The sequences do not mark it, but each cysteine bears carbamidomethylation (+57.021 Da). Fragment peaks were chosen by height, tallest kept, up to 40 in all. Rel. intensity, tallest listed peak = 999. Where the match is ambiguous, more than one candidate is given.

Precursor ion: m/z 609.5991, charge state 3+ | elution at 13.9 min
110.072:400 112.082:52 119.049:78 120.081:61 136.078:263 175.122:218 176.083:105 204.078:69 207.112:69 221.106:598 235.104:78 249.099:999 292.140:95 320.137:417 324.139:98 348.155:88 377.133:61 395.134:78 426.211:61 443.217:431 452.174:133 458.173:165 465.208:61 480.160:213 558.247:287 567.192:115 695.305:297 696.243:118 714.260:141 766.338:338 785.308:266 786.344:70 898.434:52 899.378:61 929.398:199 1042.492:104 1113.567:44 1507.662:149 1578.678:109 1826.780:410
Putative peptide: [Gln->pyro-Glu]-QHACSFALYAHDMHR
Assignment confidence: high, 99%
Other possibilities: none close
Modifications: cyclisation to pyroglutamate on the N-terminus
Elemental formula: C79H111N25O22S2
Monoisotopic mass: 1825.7777 Da
Precursor mass error: -1.2 ppm
Intensity explained: 85%
Backbone bonds with an ion: 12 of 14
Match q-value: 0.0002
Neutral mass: 1825.775 Da
Residues the ladder does not order: Q1-H2, M13-H14
Labelled peaks:
175.122	y1
443.217	y3
558.247	y4
695.305	y5
348.155	y5++
766.338	y6
929.398	y7
465.208	y7++
1042.492	y8
1507.662	y12
1578.678	y13
249.099	b2
320.137	b3
480.160	b4
567.192	b5
714.260	b6
785.308	b7
696.243	b6-H2O
221.106	a2
292.140	a3
452.174	a4
1826.780	prec
110.072	Imm-H
120.081	Imm-F
136.078	Imm-Y

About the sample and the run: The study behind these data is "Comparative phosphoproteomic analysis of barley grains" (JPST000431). Sample details: organism: Hordeum vulgare; material: seed embryo; extract: phosphopeptide enrichment (HAMMOC). Enzyme: trypsin. Measurements were performed with TripleTOF 5600 as the instrument.